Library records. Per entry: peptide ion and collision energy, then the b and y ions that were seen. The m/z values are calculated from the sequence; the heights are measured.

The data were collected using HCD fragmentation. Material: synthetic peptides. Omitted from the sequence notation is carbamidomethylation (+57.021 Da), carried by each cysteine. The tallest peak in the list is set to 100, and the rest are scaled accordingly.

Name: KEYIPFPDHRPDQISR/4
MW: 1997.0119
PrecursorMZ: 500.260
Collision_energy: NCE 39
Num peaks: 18
175.119 15 y1
258.145 9 b2
262.151 2 y2
375.235 2 y3
407.543 3 y10+++
421.208 6 b3
436.241 4 y7++
503.294 17 y4
504.770 100 y8++
534.292 34 b4
562.284 9 y9++
610.810 33 y10++
618.321 1 y5
631.345 6 b5
684.344 4 y11++
715.373 21 y6
732.871 7 y12++
812.399 1 b13++

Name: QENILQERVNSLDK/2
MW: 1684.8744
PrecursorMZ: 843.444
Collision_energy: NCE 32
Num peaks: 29
147.113 39 y1
258.108 39 b2
262.140 67 y2
372.151 56 b3
375.224 17 y3
462.256 25 y4
485.235 25 b4
544.788 3 y9++
576.299 17 y5
598.320 8 b5
601.330 8 y10++
657.872 8 y11++
675.367 6 y6
714.894 28 y12++
770.392 17 b13++
779.415 19 y13++
831.468 25 y7
960.511 33 y8
1011.522 11 b8
1088.569 69 y9
1110.590 6 b9
1201.654 100 y10
1224.633 14 b10
1311.665 11 b11
1314.738 25 y11
1424.749 17 b12
1428.781 36 y12
1539.776 31 b13
1557.823 8 y13

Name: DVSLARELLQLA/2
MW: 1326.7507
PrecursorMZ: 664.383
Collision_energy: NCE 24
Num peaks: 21
203.139 65 y2
215.103 13 b2
302.135 6 b3
331.198 23 y3
415.219 3 b4
442.745 6 b8++
444.282 13 y4
486.256 2 b5
499.287 26 b9++
557.335 4 y10++
563.317 100 b10++
619.859 32 b11++
642.357 3 b6
771.400 4 b7
842.509 4 y7
884.484 33 b8
913.547 7 y8
997.568 46 b9
1026.631 2 y9
1113.663 8 y10
1125.626 72 b10

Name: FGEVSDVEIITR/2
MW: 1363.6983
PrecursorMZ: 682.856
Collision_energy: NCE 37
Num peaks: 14
175.119 18 y1
205.097 77 b2
276.167 12 y2
334.140 65 b3
389.251 15 y3
433.208 3 b4
502.335 27 y4
631.377 27 y5
730.446 48 y6
845.473 27 y7
932.505 100 y8
1031.573 30 y9
1160.616 6 y10
1217.637 13 y11

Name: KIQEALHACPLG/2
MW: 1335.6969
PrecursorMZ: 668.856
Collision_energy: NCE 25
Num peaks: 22
189.123 3 y2
242.186 9 b2
286.176 100 y3
370.245 5 b3
410.737 7 b7++
446.207 22 y4
499.287 4 b4
517.244 5 y5
526.271 57 b9++
570.325 4 b5
574.798 18 b10++
631.340 77 b11++
654.303 17 y6
683.409 14 b6
767.387 7 y7
820.468 16 b7
838.424 6 y8
891.505 26 b8
967.467 8 y9
1051.535 70 b9
1095.525 16 y10
1208.609 10 y11